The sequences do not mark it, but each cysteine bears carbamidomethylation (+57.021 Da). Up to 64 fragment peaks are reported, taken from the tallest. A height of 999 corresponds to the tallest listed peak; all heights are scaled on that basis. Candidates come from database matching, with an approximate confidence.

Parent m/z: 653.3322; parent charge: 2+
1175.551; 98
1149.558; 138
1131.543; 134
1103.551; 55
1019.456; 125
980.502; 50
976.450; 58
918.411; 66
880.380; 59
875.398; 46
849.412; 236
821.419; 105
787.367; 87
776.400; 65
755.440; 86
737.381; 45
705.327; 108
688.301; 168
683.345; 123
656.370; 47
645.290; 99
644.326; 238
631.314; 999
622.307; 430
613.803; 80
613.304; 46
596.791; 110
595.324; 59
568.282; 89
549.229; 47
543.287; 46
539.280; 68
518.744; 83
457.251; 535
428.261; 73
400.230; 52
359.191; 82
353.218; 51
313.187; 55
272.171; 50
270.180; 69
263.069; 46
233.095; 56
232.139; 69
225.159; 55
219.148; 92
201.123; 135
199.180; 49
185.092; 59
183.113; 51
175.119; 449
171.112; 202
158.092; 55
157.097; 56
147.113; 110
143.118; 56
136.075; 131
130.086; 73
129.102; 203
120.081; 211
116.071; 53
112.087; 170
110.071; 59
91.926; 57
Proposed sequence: IGVTMVPEGPAGR with a sodium ion in place of a proton (+21.982 Da) (unlocalised) (confidence 0.90)
Source protein: Extracellular solute-binding protein family 1 (Cthe_1020, A3DE73)
Location: 316-328
Species: Acetivibrio thermocellus
Precursor neutral mass: 1304.650 Da
Peaks accounted for: y5 = 457.251, y1 = 175.119, p-H2O++ = 644.326, b8 = 849.412, b2 = 171.112, imm(R-NH3) = 112.087, y7-NH3 = 688.301, b12 = 1131.543, y10-NH3 = 1019.456, y12++ = 596.791, y7 = 705.327, a8 = 821.419, y12-NH3 = 1175.551, y11++ = 568.282, y8-NH3 = 787.367, y10++ = 518.744, y2 = 232.139, b3 = 270.180, y9-NH3 = 918.411, a2 = 143.118, y1-NH3 = 158.092, a12 = 1103.551, y4 = 400.230, b4-H2O = 353.218

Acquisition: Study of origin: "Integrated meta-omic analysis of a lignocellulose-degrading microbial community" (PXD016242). Recorded for this sample: organism: SEM1b microbial consortium (Ruminiclostridium thermocellum, Coprothermobacter proteolyticus, Methanothermobacter thermautotrophicus and others); material: cells from culture; medium: spruce cellulose medium; time: 18 h. Cleavage enzyme: trypsin. Note that the data were acquired on Q Exactive with HCD fragmentation.